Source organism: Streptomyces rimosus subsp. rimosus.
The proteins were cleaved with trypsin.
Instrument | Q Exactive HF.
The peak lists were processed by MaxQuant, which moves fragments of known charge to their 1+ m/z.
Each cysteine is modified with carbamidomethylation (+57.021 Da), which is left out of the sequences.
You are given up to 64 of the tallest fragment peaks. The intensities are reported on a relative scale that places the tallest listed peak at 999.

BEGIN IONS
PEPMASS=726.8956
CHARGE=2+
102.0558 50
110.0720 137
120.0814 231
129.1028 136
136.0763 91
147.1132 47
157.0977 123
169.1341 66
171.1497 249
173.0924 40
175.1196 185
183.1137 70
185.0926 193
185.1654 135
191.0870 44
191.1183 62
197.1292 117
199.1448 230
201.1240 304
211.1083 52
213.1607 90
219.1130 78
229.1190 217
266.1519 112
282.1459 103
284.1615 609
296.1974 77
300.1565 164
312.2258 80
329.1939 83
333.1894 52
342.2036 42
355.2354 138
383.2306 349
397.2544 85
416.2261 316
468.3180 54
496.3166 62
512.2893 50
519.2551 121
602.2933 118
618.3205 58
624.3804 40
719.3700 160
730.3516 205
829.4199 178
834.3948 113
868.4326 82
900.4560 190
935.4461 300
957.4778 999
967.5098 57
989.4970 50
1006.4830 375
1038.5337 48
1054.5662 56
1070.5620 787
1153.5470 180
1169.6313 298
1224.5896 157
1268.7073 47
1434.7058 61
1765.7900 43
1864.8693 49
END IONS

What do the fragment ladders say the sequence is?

The neutral mass of the precursor (m/z 726.8956, 2+) is 1451.777 Da.

y ladder, read from the C-terminal end, beginning with water plus a proton (19.018):
y1 175.1196: +156.1018 = R
y3 329.1939: +154.0743 = a gap that may be G + P (this step gives no order)
y4 416.2261: +87.0322 = S
y ion 602.2933: +186.0672 = a gap that may be W, or A + D, or E + G (this step gives no order)
y ion 730.3516: +128.0583 = Q
y ion 829.4199: +99.0683 = V
y ion 900.4560: +71.0361 = A
y ion 957.4778: +57.0218 = G
y ion 1070.5620: +113.0842 = L/I
y ion 1169.6313: +99.0693 = V
y ion 1268.7073: +99.0760 = V
Step from the last y ion to MH+: 184.08 = a gap that may be P + S (this step gives no order)

From a start of one proton (1.007), the b ions read from the N-terminal end:
b2 185.0926: +184.0853 = a gap that may be P + S (this step gives no order)
b3 284.1615: +99.0689 = V
b4 383.2306: +99.0691 = V
b5 496.3166: +113.0860 = L/I

Together the steps give {184.0853}VVLGAVQ{186.0672}S{154.0743}R, with each open stretch written as its mass. L is written for L/I.

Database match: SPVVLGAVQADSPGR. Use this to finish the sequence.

Gap 184.0853 -> SP (184.085)
Gap 186.0672 -> AD (186.064)
Gap 154.0743 -> PG (154.074)
The whole peptide comes to 1451.773 Da, against 1451.777 measured.

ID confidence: 0.99
Peak identities: 175.1196 -> y1, 329.1939 -> y3, 416.2261 -> y4, 602.2933 -> y6, 730.3516 -> y7, 829.4199 -> y8, 900.4560 -> y9, 957.4778 -> y10, 1070.5620 -> y11, 1169.6313 -> y12, 1268.7073 -> y13, 185.0926 -> b2, 284.1615 -> b3, 383.2306 -> b4, 496.3166 -> b5, 266.1519 -> b3-H2O, 157.0977 -> a2, 355.2354 -> a4, 468.3180 -> a5, 169.1341 -> PV-CO internal, 171.1497 -> VV-CO internal, 185.1654 -> VL-CO internal, 197.1292 -> PV internal, 199.1448 -> VV internal, 213.1607 -> VL internal, 296.1974 -> PVV internal